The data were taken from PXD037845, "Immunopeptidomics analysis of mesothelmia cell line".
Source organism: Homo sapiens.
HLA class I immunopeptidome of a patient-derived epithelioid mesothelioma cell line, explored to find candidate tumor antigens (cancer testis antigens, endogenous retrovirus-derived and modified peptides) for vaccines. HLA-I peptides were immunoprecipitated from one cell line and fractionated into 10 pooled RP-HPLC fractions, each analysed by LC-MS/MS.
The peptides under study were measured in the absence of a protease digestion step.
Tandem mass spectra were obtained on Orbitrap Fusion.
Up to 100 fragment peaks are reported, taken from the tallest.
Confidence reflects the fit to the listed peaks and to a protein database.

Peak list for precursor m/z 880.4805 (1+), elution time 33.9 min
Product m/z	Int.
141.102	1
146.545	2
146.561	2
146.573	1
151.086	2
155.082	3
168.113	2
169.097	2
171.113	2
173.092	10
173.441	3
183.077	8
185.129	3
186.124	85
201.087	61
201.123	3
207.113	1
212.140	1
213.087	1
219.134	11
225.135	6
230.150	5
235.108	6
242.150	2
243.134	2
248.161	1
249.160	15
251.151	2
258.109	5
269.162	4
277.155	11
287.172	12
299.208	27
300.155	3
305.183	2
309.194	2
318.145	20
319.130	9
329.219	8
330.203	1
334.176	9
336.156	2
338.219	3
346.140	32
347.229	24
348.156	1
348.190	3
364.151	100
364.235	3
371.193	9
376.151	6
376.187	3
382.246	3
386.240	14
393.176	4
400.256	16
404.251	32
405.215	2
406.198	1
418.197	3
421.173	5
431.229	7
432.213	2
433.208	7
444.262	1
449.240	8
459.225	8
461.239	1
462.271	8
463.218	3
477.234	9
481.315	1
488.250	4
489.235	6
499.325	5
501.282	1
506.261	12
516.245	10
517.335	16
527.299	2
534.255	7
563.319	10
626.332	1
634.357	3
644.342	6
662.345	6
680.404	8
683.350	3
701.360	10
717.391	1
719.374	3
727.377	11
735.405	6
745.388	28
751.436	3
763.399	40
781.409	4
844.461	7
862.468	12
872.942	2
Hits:
* EAYLGKTV, probability 99%
Elemental formula: C40H65N9O13
Intensity explained: 73%
Bonds covered: 7 of 7
Protein match: Heat shock cognate 71 kDa protein (HSPA8, P11142)
Protein positions: 132-139
Measured neutral mass: 879.473 Da
Residues the ladder does not order: none
Assigned peaks: 171.113 -> internal LG; 173.092 -> a2; 186.124 -> internal GK; 201.087 -> b2; 201.123 -> y2-H2O; 207.113 -> internal AY-CO; 212.140 -> internal KT-H2O; 219.134 -> y2; 230.150 -> internal KT; 235.108 -> internal AY; 249.160 -> internal YL-CO; 269.162 -> internal GKT-H2O; 277.155 -> internal YL; 287.172 -> internal GKT; 299.208 -> internal LGK; 329.219 -> y3-H2O; 334.176 -> internal YLG; 336.156 -> a3; 347.229 -> y3; 348.190 -> internal AYL; 364.151 -> b3; 386.240 -> y4-H2O; 400.256 -> internal LGKT; 404.251 -> y4; 405.215 -> internal AYLG; 449.240 -> a4; 459.225 -> b4-H2O; 462.271 -> internal YLGK; 477.234 -> b4; 499.325 -> y5-H2O; 506.261 -> a5; 516.245 -> b5-H2O; 517.335 -> y5; 534.255 -> b5; 634.357 -> a6; 644.342 -> b6-H2O; 662.345 -> b6; 680.404 -> y6; 735.405 -> a7; 745.388 -> b7-H2O; 751.436 -> y7; 763.399 -> b7; 862.468 -> precursor-H2O